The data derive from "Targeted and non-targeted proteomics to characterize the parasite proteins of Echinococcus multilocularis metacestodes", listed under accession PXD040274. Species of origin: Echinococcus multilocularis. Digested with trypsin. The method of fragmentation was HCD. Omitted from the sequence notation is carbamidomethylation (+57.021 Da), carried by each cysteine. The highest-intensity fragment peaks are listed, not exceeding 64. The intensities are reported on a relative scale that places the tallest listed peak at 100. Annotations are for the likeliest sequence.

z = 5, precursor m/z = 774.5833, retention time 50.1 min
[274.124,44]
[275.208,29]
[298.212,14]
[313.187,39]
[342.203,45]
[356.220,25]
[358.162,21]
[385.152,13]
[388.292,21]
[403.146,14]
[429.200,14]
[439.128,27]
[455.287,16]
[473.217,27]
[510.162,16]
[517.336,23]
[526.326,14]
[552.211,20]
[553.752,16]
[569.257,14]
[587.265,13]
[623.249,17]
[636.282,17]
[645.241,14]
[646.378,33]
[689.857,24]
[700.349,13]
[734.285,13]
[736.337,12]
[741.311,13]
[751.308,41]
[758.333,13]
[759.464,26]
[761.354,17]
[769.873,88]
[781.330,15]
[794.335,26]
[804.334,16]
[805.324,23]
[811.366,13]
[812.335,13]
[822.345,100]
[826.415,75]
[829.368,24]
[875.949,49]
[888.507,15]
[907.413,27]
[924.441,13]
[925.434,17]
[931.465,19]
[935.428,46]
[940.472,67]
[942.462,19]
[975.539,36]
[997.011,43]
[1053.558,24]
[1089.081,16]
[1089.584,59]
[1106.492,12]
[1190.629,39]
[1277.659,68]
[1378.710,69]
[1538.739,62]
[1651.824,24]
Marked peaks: 275.21 y2 +KK | 388.29 y3 +L | 517.34 y4 +E | 646.38 y5 +E | 759.46 y6 +I | 888.51 y7 +E | 975.54 y8 +S | 1089.58 y9 +N | 1190.63 y10 +T | 1277.66 y11 +S | 1378.71 y12 +T | 689.86 y12++ | 1538.74 y13 +C | 769.87 y13++ | 1651.82 y14 +I | 826.42 y14++ | 875.95 y15++ +V | 940.47 y16++ +E | 997.01 y17++ +I | 1053.56 y18++ +L | 1089.08 y19++ +A | 313.19 b3 +AQL | 473.22 b4 +C | 636.28 b5 +Y | 751.31 b6 +D | 822.35 b7 +A | 935.43 b8 +I | 1106.49 b10 +NG | 761.35 y13-NH3++ | 931.47 y16-H2O++ | 734.29 b6-NH3 | 804.33 b7-H2O | 805.32 b7-NH3 | 274.12 int. LC | 298.21 int. LAL | 342.20 int. IEV | 356.22 int. LIE | 358.16 int. DEL | 403.15 int. GTDE | 429.20 int. DELA | 439.13 int. CYD | 455.29 int. LIEV | 510.16 int. CYDA | 552.21 int. LCYD
Top hit: AQLCYDAINGAGTDELALIEVICTSTNSEIEELKK - 99%
PTMs: only the fixed ones
Elemental formula: C164H270N42O61S2
Calculated monoisotopic mass: 3867.8758 Da
Mass error: +1.1 ppm
Explained intensity: 83%
Bond coverage: 25 of 34
Protein's organism: Echinococcus multilocularis
Neutral mass: 3867.880 Da